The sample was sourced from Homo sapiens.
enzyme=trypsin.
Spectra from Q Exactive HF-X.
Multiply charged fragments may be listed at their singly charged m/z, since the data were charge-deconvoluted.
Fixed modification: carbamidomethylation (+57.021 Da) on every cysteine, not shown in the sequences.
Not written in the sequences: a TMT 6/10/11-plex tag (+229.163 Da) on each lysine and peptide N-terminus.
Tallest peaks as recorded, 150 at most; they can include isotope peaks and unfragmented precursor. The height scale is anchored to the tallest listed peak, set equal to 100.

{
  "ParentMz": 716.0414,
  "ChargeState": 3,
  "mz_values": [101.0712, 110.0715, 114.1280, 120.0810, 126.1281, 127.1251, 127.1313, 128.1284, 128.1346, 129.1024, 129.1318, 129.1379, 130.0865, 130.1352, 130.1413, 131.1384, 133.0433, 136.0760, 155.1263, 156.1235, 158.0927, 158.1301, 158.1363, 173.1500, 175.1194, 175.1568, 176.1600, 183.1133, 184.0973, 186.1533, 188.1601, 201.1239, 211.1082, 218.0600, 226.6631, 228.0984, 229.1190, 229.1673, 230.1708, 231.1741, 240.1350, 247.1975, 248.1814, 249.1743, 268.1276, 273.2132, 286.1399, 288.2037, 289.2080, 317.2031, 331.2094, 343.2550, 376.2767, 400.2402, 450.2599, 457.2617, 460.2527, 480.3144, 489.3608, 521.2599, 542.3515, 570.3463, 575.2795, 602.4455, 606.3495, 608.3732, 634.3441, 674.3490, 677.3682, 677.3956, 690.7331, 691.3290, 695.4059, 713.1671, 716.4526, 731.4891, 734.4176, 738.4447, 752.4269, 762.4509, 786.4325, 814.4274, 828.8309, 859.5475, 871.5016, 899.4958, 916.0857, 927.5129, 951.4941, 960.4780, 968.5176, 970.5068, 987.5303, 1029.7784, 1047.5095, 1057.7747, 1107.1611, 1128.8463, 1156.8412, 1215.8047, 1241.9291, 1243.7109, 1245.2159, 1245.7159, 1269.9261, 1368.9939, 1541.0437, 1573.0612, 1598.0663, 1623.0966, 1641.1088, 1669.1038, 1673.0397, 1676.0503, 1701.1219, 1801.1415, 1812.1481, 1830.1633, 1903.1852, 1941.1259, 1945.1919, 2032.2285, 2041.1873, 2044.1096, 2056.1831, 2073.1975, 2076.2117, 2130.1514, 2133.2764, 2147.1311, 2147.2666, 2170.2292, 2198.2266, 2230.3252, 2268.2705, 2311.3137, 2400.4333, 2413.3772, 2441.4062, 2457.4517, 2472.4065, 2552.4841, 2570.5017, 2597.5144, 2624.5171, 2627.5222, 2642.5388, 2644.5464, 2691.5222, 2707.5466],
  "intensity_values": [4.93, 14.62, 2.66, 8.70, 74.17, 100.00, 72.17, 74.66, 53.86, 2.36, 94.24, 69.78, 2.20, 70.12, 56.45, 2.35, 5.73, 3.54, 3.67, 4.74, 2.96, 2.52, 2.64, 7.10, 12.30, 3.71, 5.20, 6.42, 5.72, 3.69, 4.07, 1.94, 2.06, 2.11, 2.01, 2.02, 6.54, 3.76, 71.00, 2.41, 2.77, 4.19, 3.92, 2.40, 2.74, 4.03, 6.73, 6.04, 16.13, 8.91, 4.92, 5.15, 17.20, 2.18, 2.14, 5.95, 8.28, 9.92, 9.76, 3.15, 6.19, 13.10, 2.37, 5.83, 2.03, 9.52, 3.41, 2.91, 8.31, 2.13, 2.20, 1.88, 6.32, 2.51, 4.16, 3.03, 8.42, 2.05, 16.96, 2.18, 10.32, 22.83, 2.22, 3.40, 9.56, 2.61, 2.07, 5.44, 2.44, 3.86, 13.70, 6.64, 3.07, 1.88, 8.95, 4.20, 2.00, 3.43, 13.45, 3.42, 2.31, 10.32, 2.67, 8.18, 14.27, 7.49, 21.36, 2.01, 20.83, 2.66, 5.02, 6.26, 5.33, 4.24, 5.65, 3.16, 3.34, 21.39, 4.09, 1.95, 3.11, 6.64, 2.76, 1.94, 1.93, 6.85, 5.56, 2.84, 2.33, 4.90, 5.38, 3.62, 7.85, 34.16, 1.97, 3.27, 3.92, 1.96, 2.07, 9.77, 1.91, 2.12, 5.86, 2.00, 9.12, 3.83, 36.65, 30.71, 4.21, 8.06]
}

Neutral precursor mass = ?
(m/z − 1.00728) × 3 = 2145.102 Da.

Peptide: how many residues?
18 residues.

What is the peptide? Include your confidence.
1. LHQSGFSLSGTQVDEGVR	99%

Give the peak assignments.
127.1251 = tag reporter, 129.1318 = tag reporter, 128.1284 = tag reporter, 126.1281 = tag reporter, 127.1313 = tag reporter, 230.1708 = intact tag, 130.1352 = tag reporter, 129.1379 = tag reporter, 130.1413 = tag reporter, 128.1346 = tag reporter, 752.4269 = b5+, 110.0715 = imm(H), 968.5176 = b7-H2O+, 175.1194 = y1+, 786.4325 = b13++, 480.3144 = b2+, 871.5016 = a6+, 608.3732 = b3+, 1047.5095 = y10+, 120.0810 = imm(F), 734.4176 = b5-H2O+, 460.2527 = y4+, 695.4059 = b4+, 343.2550 = b1+, 101.0712 = imm(Q), 331.2094 = y3+, 960.4780 = y9+, 158.0927 = y1-NH3+, 674.3490 = y6+, 899.4958 = b6+, 231.1741 = intact tag M+1, 575.2795 = y5+, 131.1384 = tag reporter, 677.3956 = b4-H2O+

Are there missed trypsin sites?
Missed cleavages: none.

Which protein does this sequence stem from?
Dihydropyrimidinase-related protein 3 (DPYSL3, Q14195), residues 533 to 550.

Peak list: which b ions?
b1, b2, b3, b4, b5, b6 and b13.

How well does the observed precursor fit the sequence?
The calculated m/z is 716.0412, so the error is +0.3 ppm.